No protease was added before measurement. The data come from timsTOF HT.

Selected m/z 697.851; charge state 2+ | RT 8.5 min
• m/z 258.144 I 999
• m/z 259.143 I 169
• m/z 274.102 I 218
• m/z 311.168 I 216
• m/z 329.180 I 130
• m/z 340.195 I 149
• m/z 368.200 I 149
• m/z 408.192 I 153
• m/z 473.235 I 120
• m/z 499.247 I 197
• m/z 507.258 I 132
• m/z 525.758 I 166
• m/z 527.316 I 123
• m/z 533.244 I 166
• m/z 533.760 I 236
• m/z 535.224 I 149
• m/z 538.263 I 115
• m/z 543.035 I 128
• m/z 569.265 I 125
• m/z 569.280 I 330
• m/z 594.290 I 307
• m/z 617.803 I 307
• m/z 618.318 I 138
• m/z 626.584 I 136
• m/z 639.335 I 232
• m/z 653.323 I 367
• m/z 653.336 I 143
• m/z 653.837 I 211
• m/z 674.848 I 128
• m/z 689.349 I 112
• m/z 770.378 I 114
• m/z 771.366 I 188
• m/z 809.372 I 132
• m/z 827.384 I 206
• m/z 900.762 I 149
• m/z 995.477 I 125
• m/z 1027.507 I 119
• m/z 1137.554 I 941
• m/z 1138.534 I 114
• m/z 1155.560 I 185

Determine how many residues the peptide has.
Number of residues: 16.

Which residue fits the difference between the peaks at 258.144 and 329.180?
Gap: 71.036 | Match: alanine (A) | Residue mass: 71.037

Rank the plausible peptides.
PAAAGPEAKSDAAPAA (0.99)

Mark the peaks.
258.144: y3; 274.102: internal SDA; 311.168: b4; 329.180: y4; 533.760: b12 2+; 569.280: b13 2+; 594.290: b7; 617.803: b14 2+; 653.323: b15 2+; 995.477: b11; 1027.507: y11; 1137.554: b13; 1138.534: y13-NH3; 1155.560: y13

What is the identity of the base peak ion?
The signal at m/z 258.144 corresponds to y3, namely the last 3 residues (PAA), charge 1+.

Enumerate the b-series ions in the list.
b4, b7, b11, b12, b13, b14 and b15.

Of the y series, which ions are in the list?
y3, y4, y11 and y13.

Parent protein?
Brain acid soluble protein 1 (Basp1, Q91XV3), residues 151 to 166.